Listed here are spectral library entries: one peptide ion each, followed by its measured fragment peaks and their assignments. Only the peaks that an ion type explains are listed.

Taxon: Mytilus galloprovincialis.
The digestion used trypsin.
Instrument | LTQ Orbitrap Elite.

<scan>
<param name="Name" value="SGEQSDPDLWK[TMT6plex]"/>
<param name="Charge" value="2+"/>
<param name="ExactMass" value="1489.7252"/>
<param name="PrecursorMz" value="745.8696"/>
<mzs>101.071 102.055 145.061 159.092 230.170 246.108 256.093 274.103 297.119 300.119 313.114 315.130 326.171 328.114 331.125 376.275 384.150 402.161 562.355 675.438 772.451 790.466 887.518 1002.548</mzs>
<intensities>21 35 26 7 70 8 9 39 5 21 20 7 16 14 6 100 4 6 88 63 4 27 86 7</intensities>
<ann>"imm Q" "imm E" "b2" "imm W" "cleaved tag" "a3" "b3-H2O" "b3" "GEQ-H2O internal" "SDP internal" "QSD-H2O internal" "GEQ internal" "PDL internal" "DPD internal" "QSD internal" "y1" "b4-H2O" "b4" "y2" "y3" "y4-H2O" "y4" "y5" "y6"</ann>
</scan>
P(correct): 0.99

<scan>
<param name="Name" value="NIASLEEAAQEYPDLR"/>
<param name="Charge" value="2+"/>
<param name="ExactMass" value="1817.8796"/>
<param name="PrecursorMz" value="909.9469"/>
<mzs>136.075 158.092 173.128 175.119 183.113 200.139 201.123 213.087 228.134 258.108 259.092 288.203 299.171 326.170 368.193 386.202 483.255 500.281 663.348 1062.512 1320.594 1520.713</mzs>
<intensities>5 4 9 23 14 100 6 11 38 4 7 83 9 7 10 7 16 10 7 10 11 9</intensities>
<ann>"imm Y" "y1-NH3" "SL-CO internal" "y1" "SL-H2O internal" "a2" "SL internal" "PD internal" "b2" "QE internal" "EE internal" "y2" "b3" "PDL internal" "b4-H2O" "b4" "y4-NH3" "y4" "y5" "y9" "y11" "y13"</ann>
</scan>
P(correct): 0.99

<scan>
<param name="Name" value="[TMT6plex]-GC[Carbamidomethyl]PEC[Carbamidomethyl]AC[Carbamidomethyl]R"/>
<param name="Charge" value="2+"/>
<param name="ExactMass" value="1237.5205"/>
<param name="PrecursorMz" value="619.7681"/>
<mzs>112.087 133.043 158.093 175.119 230.170 287.192 318.123 419.230 447.223 549.192 566.220 645.322 673.318 792.314 805.352 833.347 952.342</mzs>
<intensities>9 71 27 49 89 21 33 32 100 13 23 11 48 56 34 19 12</intensities>
<ann>"imm R-NH3" "imm C(cam)" "y1-NH3" "y1" "cleaved tag" "b1" "y2-NH3" "a2" "b2" "y4-NH3" "y4" "a4" "b4" "y6" "a5" "b5" "y7"</ann>
</scan>
P(correct): 0.98

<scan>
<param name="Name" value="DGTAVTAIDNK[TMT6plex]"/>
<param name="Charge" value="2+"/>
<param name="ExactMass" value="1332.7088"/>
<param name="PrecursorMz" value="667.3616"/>
<mzs>145.061 173.056 230.170 246.109 254.150 256.093 272.160 274.103 327.130 345.140 376.275 473.291 490.318 605.345 718.430 789.465 890.513 989.578</mzs>
<intensities>4 11 82 15 10 100 9 55 46 13 31 6 55 49 27 27 31 8</intensities>
<ann>"a2" "b2" "cleaved tag" "a3" "TAV-H2O internal" "b3-H2O" "TAV internal" "b3" "b4-H2O" "b4" "y1" "y2-NH3" "y2" "y3" "y4" "y5" "y6" "y7"</ann>
</scan>
P(correct): 0.99